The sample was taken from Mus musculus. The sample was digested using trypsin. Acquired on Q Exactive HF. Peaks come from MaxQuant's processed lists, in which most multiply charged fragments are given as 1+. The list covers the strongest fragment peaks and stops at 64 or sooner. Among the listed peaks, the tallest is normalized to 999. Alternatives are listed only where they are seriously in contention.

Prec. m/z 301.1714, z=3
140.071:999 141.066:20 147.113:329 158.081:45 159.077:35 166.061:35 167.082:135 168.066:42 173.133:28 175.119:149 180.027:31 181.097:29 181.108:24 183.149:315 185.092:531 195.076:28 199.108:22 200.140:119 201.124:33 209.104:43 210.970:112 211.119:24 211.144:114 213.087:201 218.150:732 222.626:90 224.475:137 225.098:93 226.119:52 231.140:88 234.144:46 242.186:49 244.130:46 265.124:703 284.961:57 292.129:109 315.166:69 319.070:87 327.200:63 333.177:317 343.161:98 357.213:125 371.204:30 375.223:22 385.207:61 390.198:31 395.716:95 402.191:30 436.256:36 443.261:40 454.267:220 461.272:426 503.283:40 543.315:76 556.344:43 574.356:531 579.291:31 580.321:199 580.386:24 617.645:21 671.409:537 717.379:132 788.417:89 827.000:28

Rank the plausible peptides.
- ETPLKDAK - 99%

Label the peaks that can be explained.
y1 (147.113) | y2-H2O (200.140) | y2-NH3 (201.124) | b2-H2O (213.087) | y2 (218.150) | y4-NH3²⁺ (222.626) | y6³⁺ (224.475) | y4²⁺ (231.140) | y3-H2O (315.166) | y6-H2O²⁺ (327.200) | y3 (333.177) | internal LKD (357.213) | y4-H2O (443.261) | internal PLKD (454.267) | y4 (461.272) | y5-H2O (556.344) | y5 (574.356) | y6 (671.409)